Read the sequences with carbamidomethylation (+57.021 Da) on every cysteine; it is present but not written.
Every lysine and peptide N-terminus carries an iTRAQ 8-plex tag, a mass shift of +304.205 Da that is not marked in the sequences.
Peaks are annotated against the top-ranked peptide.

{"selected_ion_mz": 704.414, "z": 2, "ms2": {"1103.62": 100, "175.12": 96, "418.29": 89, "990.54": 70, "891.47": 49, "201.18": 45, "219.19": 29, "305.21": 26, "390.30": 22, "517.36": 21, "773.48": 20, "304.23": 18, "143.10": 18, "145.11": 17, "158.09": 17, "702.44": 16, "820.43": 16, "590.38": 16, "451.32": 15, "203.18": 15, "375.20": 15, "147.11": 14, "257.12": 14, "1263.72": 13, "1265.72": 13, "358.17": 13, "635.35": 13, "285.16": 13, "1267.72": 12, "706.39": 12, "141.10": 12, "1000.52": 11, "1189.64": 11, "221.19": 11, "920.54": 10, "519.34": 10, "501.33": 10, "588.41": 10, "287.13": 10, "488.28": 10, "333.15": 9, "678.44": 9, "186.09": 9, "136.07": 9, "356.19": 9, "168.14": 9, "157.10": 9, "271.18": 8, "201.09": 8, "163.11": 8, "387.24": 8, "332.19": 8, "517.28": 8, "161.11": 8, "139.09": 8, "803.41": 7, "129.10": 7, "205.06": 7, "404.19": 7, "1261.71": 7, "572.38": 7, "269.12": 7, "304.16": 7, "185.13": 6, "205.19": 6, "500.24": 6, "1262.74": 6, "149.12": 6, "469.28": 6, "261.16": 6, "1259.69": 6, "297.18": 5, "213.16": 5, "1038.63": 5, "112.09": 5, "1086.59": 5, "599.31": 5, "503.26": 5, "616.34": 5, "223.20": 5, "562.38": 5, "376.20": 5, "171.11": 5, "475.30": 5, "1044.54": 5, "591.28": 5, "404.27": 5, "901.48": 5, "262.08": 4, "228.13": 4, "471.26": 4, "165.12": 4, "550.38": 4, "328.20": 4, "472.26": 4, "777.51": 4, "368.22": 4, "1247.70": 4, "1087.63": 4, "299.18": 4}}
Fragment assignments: 175.12 -> y1+, 418.29 -> b1+, 990.54 -> y9+, 891.47 -> y8+, 390.30 -> a1+, 517.36 -> b2+, 773.48 -> b5+, 158.09 -> y1-NH3+, 702.44 -> b4+, 820.43 -> y7+, 375.20 -> y3+, 257.12 -> int(ANA), 358.17 -> y3-NH3+, 635.35 -> y5+, 285.16 -> int(VAN), 706.39 -> y6+, 920.54 -> b6+, 588.41 -> b3+, 287.13 -> y2-NH3+, 488.28 -> y4+, 333.15 -> int(NAF), 186.09 -> int(AN), 356.19 -> int(VANA), 201.09 -> int(AQ(deam)), 803.41 -> y7-NH3+, 404.19 -> int(ANAF), 304.16 -> y2+, 185.13 -> int(LA), 261.16 -> int(FL), 112.09 -> immonium R-NH3, 171.11 -> int(VA), 471.26 -> y4-NH3+, 1087.63 -> b8-NH3+
Match: LVANAFLAQ(deam)R
Match confidence: 99%
Formula: C57[13C]7H106N17[15N]O17
Share of listed intensity explained: 47%
Bond coverage: 9 of 9
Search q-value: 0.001
Source protein: UDP-glucose 6-dehydrogenase (PTTT1_LOCUS43523, A0A8J9SGH1)
Residues: 191-200
Protein's organism: Phaeodactylum tricornutum
Stretches of unproven order: none

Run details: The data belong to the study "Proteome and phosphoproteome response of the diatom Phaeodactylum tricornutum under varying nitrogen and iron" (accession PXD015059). The sample under study is from Phaeodactylum tricornutum. Sample details: material: cells. The protein sample was treated with trypsin for digestion. Instrument of acquisition: LTQ Orbitrap Velos.